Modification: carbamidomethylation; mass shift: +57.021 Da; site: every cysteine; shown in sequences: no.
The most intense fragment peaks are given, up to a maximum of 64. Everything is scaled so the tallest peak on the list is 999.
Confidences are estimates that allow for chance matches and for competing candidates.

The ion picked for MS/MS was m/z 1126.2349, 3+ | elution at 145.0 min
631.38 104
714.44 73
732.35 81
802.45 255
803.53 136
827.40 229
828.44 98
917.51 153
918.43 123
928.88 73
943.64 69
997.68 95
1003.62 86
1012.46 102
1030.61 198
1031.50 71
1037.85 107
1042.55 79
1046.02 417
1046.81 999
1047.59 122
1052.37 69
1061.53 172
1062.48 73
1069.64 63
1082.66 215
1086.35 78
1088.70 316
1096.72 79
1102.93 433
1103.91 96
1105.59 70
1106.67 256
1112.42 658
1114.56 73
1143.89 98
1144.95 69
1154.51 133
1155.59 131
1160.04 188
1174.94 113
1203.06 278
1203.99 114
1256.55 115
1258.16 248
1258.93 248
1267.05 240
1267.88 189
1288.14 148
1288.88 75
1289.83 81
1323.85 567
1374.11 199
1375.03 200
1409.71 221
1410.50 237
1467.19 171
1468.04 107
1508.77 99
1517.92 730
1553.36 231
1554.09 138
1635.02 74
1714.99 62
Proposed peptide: [Carbamyl]-AGTATDATIQSLLPHLEKDDILIDGGNTYYK
P(correct): 75%
Peak identities: y7 802.45 | y8 917.51 | y9 1030.61 | y11 1256.55 | y16++ 928.88 | y17++ 997.68 | y18++ 1046.02 | y19++ 1102.93 | y21++ 1203.06 | y22++ 1267.05 | y24++ 1374.11 | y25++ 1409.71 | y26++ 1467.19 | y30+++ 1088.70 | b8 732.35 | b19++ 1003.62 | b24++ 1288.14 | y9-H2O 1012.46 | b8-H2O 714.44 | b9-H2O 827.40 | b11-H2O 1042.55 | b7 or b18+++ 631.38 | y7 isotope 803.53 | b9-H2O isotope 828.44 | y9 isotope 1031.50

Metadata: The biological source of the sample is Bacillus subtilis subsp. subtilis str. 168. The sample: strain: 168 trp+; material: cells; extract: Lys-C digest; method: LTQ Orbitrap Elite, CID. Peptide fragmentation: CID. MS2 resolution: low (0.5 m/z tolerance).